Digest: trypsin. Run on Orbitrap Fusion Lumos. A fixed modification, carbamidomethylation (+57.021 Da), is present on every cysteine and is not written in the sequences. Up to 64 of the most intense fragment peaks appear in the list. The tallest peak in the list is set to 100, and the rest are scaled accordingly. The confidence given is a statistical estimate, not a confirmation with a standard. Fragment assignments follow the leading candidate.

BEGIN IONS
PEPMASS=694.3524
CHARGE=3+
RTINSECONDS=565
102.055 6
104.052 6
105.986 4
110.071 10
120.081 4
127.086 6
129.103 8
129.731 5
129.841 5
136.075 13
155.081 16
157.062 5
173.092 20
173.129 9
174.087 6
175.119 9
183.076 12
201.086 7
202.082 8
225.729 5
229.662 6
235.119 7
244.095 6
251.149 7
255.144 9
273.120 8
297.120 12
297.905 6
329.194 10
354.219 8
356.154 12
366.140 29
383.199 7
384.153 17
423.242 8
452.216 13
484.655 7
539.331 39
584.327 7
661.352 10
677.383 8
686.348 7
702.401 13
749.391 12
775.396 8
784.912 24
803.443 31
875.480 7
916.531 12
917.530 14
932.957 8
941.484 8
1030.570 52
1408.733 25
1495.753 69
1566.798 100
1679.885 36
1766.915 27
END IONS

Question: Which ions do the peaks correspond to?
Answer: y1 +R 175.119, y3 +GP 329.194, y5 +PL 539.331, y6 +Y 702.401, y7 +T 803.443, y8 +L 916.531, y9 +N 1030.570, y10²⁺ +H 584.327, y12²⁺ +GP 661.352, y13 +S 1408.733, y14 +S 1495.753, y15 +A 1566.798, y16 +L 1679.885, y17 +S 1766.915, b2 +EA 201.086, y2-NH3 255.144, y15-NH3²⁺ 775.396, b2-H2O 183.076, b3-H2O 297.120, b4-H2O 384.153, a1 102.055, a2 173.092, int(GP-CO) 127.086, int(GP) 155.081, int(NS-CO) 174.087, int(NS) 202.082, int(PH) 235.119, int(ANS) 273.120, immonium H 110.071, immonium Y 136.075, y8 M+1 917.530

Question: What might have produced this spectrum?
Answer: EANSLASSGPHNLTYPLGPR
Match probability: 99%

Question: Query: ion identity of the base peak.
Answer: The peak at m/z 1566.798 is the ion y15, which here means the last 15 residues (ASSGPHNLTYPLGPR), charge 1+.